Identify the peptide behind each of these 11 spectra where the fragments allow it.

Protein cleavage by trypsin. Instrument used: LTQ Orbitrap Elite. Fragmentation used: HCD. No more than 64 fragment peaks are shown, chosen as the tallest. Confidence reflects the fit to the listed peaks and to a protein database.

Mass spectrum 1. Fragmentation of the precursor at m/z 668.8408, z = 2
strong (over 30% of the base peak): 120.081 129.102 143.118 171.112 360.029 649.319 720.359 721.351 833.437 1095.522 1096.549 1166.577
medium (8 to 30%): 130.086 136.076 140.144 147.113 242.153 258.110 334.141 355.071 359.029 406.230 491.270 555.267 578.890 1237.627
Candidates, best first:
* VAADFIANQ[Deamidated]TSAK (prob. 0.60)
* VAADFIAN[Deamidated]QTSAK (prob. 0.35)
Too few site-determining ions to place the modification firmly.
Fragment annotation for the first candidate: 720.359 [y7]; 171.112 [b2]; 833.437 [y8]; 1095.522 [y10]; 143.118 [a2]; 1166.577 [y11]; 120.081 [immonium F]; 649.319 [y6]; 129.102 [y1-H2O]; 130.086 [y1-NH3]; 1237.627 [y12]; 147.113 [y1]; 242.153 [b3]; 406.230 [y4]; 258.110 [internal AAD]; 334.141 [internal ADF]

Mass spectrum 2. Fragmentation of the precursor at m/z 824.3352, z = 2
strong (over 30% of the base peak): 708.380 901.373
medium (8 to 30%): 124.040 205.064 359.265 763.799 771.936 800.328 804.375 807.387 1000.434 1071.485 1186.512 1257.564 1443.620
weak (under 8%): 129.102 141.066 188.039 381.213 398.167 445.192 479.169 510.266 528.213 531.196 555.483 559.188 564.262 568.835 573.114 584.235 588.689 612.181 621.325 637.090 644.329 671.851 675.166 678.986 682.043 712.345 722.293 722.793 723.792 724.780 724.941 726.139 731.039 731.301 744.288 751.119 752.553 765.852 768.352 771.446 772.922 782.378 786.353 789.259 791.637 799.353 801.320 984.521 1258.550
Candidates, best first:
* GM[Oxidation]GEADAVTGN[Deamidated]TC[Carbamidomethyl]GYK (prob. 0.50)
Fragment annotation: 901.373 [y8]; 1000.434 [y9]; 800.328 [y7]; 1257.564 [y12]; 1071.485 [y10]; 1186.512 [y11]; 205.064 [b2]; 1443.620 [y14]; 722.793 [y14++ isotope]; 398.167 [b5-CH4SO]; 584.235 [b7-CH4SO]; 129.102 [y1-H2O]; 559.188 [b6-H2O]; 141.066 [b2-CH4SO]; 722.293 [y14++]

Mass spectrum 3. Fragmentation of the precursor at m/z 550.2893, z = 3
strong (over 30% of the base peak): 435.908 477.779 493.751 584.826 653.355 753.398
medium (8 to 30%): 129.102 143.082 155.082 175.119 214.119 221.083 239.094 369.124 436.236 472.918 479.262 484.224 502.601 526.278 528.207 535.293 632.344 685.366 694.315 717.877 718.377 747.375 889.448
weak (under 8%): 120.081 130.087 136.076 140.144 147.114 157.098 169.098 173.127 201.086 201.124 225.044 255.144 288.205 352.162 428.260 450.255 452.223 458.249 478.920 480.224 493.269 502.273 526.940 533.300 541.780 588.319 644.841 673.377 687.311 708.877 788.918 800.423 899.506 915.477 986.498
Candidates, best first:
* AAAEHVDLRPASSAPR with an M+1 precursor (prob. 0.99)
Fragment annotation: 477.779 [y9++]; 653.355 [y12++]; 584.826 [y11++]; 753.398 [y14++]; 143.082 [b2]; 694.315 [b7]; 502.601 [y14+++]; 718.377 [y13++ isotope]; 535.293 [y10++]; 685.366 [y7]; 526.278 [y15+++]; 175.119 [y1]; 717.877 [y13++]; 214.119 [b3]; 478.920 [y13+++]; 169.098 [internal PA]; 255.144 [y2-NH3]; 480.224 [b5]; 352.162 [internal HVD]; 201.086 [internal AE]; 788.918 [y15++]; 708.877 [y13-H2O++]; 452.223 [a5]; 644.841 [y12-NH3++]; 588.319 [y6]

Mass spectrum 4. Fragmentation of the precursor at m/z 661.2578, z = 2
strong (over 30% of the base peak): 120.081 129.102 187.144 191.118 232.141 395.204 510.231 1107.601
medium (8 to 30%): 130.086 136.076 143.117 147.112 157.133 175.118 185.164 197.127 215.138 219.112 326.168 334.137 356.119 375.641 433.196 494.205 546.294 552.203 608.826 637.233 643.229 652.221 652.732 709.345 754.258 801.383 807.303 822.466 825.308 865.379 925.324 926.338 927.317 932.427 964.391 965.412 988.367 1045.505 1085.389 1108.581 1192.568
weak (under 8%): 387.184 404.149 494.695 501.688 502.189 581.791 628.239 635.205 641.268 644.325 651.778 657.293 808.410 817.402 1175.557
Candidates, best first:
* FADYGSFDYGR and an aluminium ion in place of three protons (+23.958 Da), position not fixed by the fragments (prob. 0.90)
Fragment annotation: 120.081 [immonium F]; 395.204 [y3]; 191.118 [a2]; 232.141 [y2]; 136.076 [immonium Y]; 175.118 [y1]; 552.203 [y9++]; 334.137 [b3]; 219.112 [b2]; 1085.389 [y9-H2O]; 988.367 [y8]; 927.317 [b8]; 825.308 [y7]; 807.303 [y7-H2O]; 375.641 [y6-H2O++]; 652.732 [precursor-NH3++]; 494.695 [y8++]; 404.149 [y7-H2O++]; 641.268 [b6]

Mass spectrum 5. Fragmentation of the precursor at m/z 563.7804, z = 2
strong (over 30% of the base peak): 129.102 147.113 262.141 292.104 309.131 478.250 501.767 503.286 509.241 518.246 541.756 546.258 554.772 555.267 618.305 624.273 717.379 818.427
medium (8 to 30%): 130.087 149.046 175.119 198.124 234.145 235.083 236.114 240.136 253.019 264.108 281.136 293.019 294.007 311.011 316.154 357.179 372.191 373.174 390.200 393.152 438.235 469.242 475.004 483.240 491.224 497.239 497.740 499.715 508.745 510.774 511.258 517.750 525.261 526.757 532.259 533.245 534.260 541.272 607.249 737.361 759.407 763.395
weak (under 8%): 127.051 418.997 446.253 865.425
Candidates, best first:
* [Carbamidomethyl]-NHTVDIQDK (prob. 0.75)
* NH[Carbamidomethyl]TVDIQDK (prob. 0.10)
Too few site-determining ions to place the modification firmly.
Fragment annotation for the first candidate: 818.427 [y7]; 129.102 [y1-H2O]; 555.267 [precursor-NH3++]; 147.113 [y1]; 262.141 [y2]; 292.104 [b2-NH3]; 554.772 [precursor-H2O++]; 503.286 [y4]; 717.379 [y6]; 478.250 [y8++]; 309.131 [b2]; 618.305 [y5]; 624.273 [b5]; 130.087 [y1-NH3]; 607.249 [b5-NH3]; 469.242 [y8-H2O++]; 390.200 [y3]; 373.174 [y3-NH3]; 737.361 [b6]; 281.136 [a2]; 372.191 [y3-H2O]; 393.152 [b3-NH3]; 316.154 [internal TVD]; 357.179 [internal DIQ]; 865.425 [b7]

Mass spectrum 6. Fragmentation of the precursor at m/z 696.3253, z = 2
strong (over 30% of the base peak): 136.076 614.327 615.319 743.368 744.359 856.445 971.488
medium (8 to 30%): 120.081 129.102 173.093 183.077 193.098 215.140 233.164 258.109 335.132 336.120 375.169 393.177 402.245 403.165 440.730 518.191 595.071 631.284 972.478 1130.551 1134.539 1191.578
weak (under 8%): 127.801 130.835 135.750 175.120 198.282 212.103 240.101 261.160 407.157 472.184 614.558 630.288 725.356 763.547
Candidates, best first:
* EAGYDIEPN[Deamidated]QVR (prob. 0.90)
* EAGYDIEPNQ[Deamidated]VR (prob. 0.05)
Too few site-determining ions to place the modification firmly.
Fragment annotation for the first candidate: 614.327 [y5]; 971.488 [y8]; 743.368 [y6]; 136.076 [immonium Y]; 856.445 [y7]; 183.077 [b2-H2O]; 518.191 [b5-H2O]; 1191.578 [y10]; 258.109 [b3]; 336.120 [internal GYD]; 173.093 [a2]; 1134.539 [y9]; 402.245 [y3]; 403.165 [b4-H2O]; 631.284 [b6-H2O]; 175.120 [y1]; 725.356 [y6-H2O]; 407.157 [internal AGYD]; 240.101 [b3-H2O]

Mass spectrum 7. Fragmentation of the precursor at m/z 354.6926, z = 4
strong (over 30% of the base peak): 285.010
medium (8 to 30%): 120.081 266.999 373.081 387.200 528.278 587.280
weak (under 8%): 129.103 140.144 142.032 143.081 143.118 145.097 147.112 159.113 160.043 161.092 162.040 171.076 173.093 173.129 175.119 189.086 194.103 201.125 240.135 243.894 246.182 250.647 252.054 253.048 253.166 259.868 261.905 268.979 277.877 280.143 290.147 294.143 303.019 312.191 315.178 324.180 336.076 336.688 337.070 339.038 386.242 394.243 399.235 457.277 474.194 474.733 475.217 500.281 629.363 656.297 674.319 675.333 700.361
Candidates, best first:
* ATKAQIAC[Carbamidomethyl]LAPDR with an M+1 precursor (prob. 0.50)
Fragment annotation: 387.200 [y3]; 175.119 [y1]; 194.103 [y3++]; 500.281 [b5]; 290.147 [y2]; 145.097 [a2]; 173.093 [b2]; 250.647 [b5++]

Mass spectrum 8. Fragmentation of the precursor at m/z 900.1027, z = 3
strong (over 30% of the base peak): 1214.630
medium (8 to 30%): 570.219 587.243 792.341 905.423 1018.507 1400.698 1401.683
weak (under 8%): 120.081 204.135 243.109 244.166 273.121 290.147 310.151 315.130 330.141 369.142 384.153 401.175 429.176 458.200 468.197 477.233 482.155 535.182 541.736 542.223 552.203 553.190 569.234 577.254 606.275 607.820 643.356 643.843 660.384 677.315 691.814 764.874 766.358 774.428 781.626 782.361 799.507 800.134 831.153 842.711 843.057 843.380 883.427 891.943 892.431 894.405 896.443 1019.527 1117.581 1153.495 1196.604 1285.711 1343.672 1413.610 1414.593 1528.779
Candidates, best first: not identified

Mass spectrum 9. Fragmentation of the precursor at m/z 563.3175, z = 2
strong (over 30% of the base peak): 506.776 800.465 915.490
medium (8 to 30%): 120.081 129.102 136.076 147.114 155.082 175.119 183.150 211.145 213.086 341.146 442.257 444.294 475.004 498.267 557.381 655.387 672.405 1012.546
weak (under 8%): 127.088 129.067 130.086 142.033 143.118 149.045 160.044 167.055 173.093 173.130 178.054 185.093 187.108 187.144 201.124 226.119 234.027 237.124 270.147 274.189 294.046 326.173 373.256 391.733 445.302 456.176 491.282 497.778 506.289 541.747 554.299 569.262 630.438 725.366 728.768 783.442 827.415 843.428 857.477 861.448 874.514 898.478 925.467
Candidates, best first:
* LPDQN[Deamidated]IAVVR (prob. 0.99)
Fragment annotation: 506.776 [y9++]; 915.490 [y8]; 800.465 [y7]; 672.405 [y6]; 1012.546 [y9]; 444.294 [y4]; 557.381 [y5]; 213.086 [internal PD]; 175.119 [y1]; 183.150 [a2]; 655.387 [y6-NH3]; 498.267 [y9-NH3++]; 341.146 [internal PDQ]; 211.145 [b2]; 373.256 [y3]; 783.442 [y7-NH3]; 274.189 [y2]; 185.093 [internal PD-CO]; 456.176 [internal PDQN[Deamidated]]; 569.262 [b5]; 326.173 [b3]

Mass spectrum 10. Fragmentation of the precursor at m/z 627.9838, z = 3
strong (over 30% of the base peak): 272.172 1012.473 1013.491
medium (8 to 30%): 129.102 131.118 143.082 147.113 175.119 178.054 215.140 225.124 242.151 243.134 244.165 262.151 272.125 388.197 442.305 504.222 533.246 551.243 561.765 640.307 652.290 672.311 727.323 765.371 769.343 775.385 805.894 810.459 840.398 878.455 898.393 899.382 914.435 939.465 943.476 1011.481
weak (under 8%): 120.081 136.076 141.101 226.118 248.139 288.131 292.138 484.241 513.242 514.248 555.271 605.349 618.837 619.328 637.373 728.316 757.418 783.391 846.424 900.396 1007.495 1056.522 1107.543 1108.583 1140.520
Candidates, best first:
* FAAH[Carbamidomethyl]AGDLVPAPGHPDPR (prob. 0.30)
Fragment annotation: 272.172 [y2]; 840.398 [b8]; 939.465 [b9]; 504.222 [internal PGHPD]; 943.476 [y9]; 727.323 [b7]; 175.119 [y1]; 262.151 [a3]; 775.385 [y7]; 805.894 [b16++]; 388.197 [y7++]; 555.271 [b5]; 846.424 [y8]; 120.081 [immonium F]; 1107.543 [b11]; 226.118 [internal APG]

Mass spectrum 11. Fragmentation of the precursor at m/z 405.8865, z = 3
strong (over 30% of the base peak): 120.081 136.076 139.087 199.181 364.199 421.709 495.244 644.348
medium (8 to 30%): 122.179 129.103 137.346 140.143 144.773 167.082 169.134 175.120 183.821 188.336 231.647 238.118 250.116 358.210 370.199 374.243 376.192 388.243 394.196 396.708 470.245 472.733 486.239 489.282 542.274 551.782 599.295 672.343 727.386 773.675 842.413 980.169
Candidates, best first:
* LIFDKETH[Carbamidomethyl]R (prob. 0.70)
Fragment annotation: 495.244 [y7++]; 199.181 [a2]; 120.081 [immonium F]; 421.709 [y6++]; 364.199 [y5++]; 175.120 [y1]; 486.239 [y7-H2O++]; 551.782 [y8++]; 842.413 [y6]; 727.386 [y5]; 599.295 [y4]; 374.243 [b3]; 470.245 [y3]